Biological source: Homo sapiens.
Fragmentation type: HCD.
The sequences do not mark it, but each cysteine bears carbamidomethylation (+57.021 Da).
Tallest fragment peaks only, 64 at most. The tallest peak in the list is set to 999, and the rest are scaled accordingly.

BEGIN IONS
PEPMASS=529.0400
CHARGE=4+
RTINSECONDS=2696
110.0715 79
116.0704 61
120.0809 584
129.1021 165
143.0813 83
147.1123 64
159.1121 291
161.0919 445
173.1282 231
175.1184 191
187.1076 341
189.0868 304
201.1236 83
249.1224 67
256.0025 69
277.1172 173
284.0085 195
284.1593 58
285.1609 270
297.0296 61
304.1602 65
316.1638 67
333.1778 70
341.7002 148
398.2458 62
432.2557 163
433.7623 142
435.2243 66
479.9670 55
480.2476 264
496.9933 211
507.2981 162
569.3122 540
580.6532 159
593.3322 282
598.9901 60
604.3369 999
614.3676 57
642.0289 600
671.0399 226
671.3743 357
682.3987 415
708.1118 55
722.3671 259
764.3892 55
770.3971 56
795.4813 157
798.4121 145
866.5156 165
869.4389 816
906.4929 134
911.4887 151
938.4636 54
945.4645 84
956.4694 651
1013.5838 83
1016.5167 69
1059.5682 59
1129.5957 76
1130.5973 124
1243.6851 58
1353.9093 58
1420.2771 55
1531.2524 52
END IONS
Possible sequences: {"TSIADRLN[+0.9840]VEFALIHKER": "99%"}
Protein: Ribose-phosphate pyrophosphokinase 2 (PRPS2, P11908)
Protein positions: 179-196
Taxon: Homo sapiens
Observed mass: 2112.131 Da
Peak identities:
* 110.0715 = immonium H
* 120.0809 = immonium F
* 161.0919 = a2
* 175.1184 = y1
* 189.0868 = b2
* 284.1593 = b3-H2O
* 285.1609 = y4(2+)
* 304.1602 = y2
* 341.7002 = y5(2+)
* 398.2458 = y6(2+)
* 432.2557 = y3
* 433.7623 = y7(2+)
* 507.2981 = y8(2+)
* 569.3122 = y4
* 671.3743 = y17(3+)
* 682.3987 = y5
* 795.4813 = y6
* 866.5156 = y7
* 906.4929 = y15(2+)
* 1013.5838 = y8